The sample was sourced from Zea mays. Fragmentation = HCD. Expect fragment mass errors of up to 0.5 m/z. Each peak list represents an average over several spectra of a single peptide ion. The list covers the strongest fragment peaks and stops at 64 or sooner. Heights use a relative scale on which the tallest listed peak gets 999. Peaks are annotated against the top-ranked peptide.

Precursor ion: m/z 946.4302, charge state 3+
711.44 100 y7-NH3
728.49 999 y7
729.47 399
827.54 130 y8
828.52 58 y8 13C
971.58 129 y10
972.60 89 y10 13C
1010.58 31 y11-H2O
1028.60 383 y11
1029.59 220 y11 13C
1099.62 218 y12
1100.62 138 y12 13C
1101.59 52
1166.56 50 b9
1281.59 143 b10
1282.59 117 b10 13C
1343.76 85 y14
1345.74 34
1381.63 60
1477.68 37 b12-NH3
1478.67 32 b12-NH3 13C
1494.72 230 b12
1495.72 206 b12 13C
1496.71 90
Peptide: YDRNPFEEDDVNPFAGGSVPPASNSR
Certainty: 90%
Other possibilities: none in contention
Mods: none; Formula: C122H177N35O44; Intensity explained: 84%